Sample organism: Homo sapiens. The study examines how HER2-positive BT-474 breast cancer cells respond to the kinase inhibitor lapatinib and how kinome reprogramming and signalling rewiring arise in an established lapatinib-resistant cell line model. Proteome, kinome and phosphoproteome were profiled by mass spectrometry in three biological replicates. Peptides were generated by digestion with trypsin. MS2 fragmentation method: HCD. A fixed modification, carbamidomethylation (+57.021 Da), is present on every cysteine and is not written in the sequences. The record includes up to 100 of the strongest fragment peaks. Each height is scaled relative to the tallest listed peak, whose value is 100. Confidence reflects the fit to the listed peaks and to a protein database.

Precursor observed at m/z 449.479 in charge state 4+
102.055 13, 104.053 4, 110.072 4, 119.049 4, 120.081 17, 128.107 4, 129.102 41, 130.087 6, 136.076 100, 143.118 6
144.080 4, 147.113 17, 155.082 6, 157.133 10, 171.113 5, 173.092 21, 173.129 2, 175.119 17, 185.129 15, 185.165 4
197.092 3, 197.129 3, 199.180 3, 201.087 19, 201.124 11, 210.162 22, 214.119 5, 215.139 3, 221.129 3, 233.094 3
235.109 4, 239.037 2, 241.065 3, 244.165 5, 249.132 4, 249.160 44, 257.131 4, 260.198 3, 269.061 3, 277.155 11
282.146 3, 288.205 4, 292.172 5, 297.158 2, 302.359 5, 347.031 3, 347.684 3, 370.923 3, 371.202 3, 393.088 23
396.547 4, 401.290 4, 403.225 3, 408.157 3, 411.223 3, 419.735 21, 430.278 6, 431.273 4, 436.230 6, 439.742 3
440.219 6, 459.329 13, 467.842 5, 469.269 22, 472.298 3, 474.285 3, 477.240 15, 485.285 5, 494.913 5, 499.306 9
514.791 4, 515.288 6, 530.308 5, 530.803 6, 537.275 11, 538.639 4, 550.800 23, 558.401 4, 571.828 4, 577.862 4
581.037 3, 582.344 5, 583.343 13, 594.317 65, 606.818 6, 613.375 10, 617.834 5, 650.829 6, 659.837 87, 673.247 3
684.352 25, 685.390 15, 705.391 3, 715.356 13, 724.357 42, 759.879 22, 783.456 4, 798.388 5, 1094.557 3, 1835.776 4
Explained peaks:
y1 +R: 175.119
y4 +LAA: 430.278
y7 2+ +HRD: 419.735
y8 2+ +V: 469.269
y9 2+ +Y: 550.800
y10 2+ +S: 594.317
y10 3+: 396.547
y11 2+ +M: 659.837
y12 2+ +E: 724.357
y13 2+ +A: 759.879
b2 +YL: 277.155
b4 +AE: 477.240
y7-NH3 2+: 411.223
y11-H2O 2+: 650.829
y12-H2O 2+: 715.356
a2: 249.160
internal-LA-CO: 157.133
internal-AE-CO: 173.092
internal-LA: 185.129
internal-AE: 201.087
Imm-E: 102.055
Imm-M: 104.053
Imm-H: 110.072
Imm-Y: 136.076
Proposed peptides:
#1 YLAEMSYVHRDLAAR | 0.99
PTMs: none
Elemental formula: C79H123N23O23S
Theoretical neutral mass: 1793.8883 Da
Matched intensity: 55%
Bonds covered: 9 of 14
Protein: Ephrin type-B receptor 4 (EPHB4, P54760)
Protein positions: 730-744
Residues the ladder does not order: Y1-L2, H9-D11, L12-A14